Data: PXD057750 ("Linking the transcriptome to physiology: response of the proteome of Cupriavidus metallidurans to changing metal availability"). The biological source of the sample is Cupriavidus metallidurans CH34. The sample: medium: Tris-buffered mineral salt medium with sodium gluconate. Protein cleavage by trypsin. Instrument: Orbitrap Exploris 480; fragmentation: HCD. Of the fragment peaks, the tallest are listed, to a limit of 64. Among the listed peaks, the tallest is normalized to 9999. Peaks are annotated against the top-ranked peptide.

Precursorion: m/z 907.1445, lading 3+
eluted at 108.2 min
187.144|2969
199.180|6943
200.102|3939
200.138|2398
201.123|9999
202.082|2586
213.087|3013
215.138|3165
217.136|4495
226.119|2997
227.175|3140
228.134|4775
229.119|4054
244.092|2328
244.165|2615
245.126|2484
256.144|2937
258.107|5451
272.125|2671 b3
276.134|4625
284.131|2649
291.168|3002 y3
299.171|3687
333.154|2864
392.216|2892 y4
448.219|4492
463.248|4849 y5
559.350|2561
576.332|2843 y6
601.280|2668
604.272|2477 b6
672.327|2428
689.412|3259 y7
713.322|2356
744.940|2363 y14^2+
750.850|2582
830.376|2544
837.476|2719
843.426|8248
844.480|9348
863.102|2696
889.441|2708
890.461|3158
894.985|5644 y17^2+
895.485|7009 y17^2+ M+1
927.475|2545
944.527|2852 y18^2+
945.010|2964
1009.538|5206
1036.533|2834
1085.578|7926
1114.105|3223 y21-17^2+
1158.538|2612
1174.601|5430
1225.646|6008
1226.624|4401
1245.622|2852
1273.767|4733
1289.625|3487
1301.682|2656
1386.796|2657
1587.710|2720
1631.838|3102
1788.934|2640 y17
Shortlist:
#1 AAEGFQVEVNGETLTAK(+58.01)QVIIATGSK 0.35